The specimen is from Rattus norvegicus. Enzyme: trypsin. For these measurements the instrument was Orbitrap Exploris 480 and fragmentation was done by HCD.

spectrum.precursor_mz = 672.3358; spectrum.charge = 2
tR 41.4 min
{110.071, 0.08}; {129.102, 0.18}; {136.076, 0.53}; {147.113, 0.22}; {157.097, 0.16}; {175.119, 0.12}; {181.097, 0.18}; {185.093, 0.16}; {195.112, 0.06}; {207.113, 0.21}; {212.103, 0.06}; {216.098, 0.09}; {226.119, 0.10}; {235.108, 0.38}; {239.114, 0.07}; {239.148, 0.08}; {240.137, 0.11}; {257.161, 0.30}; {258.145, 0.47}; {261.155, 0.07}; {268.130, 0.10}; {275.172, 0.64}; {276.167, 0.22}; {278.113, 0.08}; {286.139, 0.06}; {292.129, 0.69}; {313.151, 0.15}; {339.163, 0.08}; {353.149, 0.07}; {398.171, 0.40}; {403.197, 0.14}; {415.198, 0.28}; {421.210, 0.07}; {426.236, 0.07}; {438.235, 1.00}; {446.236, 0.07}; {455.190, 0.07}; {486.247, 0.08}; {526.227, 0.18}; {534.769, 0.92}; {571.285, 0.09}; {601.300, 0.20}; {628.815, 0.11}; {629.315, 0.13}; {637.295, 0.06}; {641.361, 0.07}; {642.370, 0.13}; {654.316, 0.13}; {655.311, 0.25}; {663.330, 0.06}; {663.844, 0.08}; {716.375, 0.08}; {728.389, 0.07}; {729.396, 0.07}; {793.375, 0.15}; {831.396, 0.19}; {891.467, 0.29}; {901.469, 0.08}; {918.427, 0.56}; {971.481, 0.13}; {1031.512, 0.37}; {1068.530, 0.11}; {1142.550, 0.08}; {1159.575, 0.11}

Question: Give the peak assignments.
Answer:
  157.097 a2
  175.119 y1
  185.093 b2
  313.151 b3
  426.236 b4
  571.285 y10-H2O^2+
  628.815 y11^2+
  629.315 y11^2+ 13C
  663.330 precursor-H2O^2+
  716.375 y6
  831.396 y7
  918.427 y8
  1031.512 y9
  1142.550 y10-NH3
  1159.575 y10

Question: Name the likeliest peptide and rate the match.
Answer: {"SPQLSDDANQLR": "99%"}

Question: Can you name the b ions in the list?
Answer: b2, b3 and b4.

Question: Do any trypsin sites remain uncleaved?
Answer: There are none.

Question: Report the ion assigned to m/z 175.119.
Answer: The peak at m/z 175.119 is assigned to y1, which represents the last residue (R), charge 1+.

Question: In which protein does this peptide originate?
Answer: Paralemmin A kinase anchor protein (Pakap, A0A8I6A5A3), residues 394 to 405 (other genes whose proteins hold it: 1).